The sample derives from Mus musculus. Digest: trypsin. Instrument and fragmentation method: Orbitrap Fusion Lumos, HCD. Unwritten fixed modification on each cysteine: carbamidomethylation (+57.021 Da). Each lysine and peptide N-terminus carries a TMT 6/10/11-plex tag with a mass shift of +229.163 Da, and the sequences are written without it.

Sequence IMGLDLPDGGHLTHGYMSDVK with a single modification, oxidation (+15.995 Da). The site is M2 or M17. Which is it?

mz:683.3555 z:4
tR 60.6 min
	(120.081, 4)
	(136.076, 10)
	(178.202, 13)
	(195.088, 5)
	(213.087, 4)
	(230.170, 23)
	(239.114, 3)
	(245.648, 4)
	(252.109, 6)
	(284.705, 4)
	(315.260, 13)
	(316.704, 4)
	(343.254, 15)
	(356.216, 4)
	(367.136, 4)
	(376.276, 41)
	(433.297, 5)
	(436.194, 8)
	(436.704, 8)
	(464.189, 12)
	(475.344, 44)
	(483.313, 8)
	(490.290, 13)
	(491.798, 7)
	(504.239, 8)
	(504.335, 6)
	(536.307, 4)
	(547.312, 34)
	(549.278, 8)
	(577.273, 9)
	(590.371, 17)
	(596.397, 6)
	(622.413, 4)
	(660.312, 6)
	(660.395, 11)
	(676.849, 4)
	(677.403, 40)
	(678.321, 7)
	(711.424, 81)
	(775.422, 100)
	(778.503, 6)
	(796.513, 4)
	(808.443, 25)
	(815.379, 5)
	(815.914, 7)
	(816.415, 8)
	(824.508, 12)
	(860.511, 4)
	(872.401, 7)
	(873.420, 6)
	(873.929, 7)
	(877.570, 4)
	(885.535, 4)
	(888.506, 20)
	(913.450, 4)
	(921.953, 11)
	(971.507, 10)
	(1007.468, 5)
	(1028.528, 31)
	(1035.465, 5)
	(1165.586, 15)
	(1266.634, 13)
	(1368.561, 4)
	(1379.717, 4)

It is on M2, making the peptide IM(ox)GLDLPDGGHLTHGYMSDVK. The ions b3 at 547.312, y5 at 808.443 and y7 at 1028.528 fit M2 and not M17.

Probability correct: 0.99
Labelled peaks: 775.422 [b5] | 711.424 [b5-CH4SO] | 475.344 [y2] | 376.276 [y1] | 677.403 [y4] | 547.312 [b3] | 1028.528 [y7] | 808.443 [y5] | 230.170 [intact tag] | 888.506 [b6] | 590.371 [y3] | 343.254 [b1] | 1165.586 [y8] | 1266.634 [y9] | 490.290 [b2] | 315.260 [a1] | 464.189 [internal-PDGGH] | 824.508 [b6-CH4SO] | 921.953 [y15^2+] | 660.395 [b4] | 971.507 [y6] | 136.076 [imm Y] | 577.273 [internal-PDGGHL] | 483.313 [b3-CH4SO] | 816.415 [y13^2+ M+1] | 873.929 [y14^2+ M+1] | 815.914 [y13^2+] | 252.109 [internal-GGH] | 873.420 [y14^2+] | 596.397 [b4-CH4SO] | 195.088 [internal-GH] | 860.511 [a6] | 367.136 [internal-DGGH] | 213.087 [internal-PD] | 1379.717 [y10] | 239.114 [internal-TH]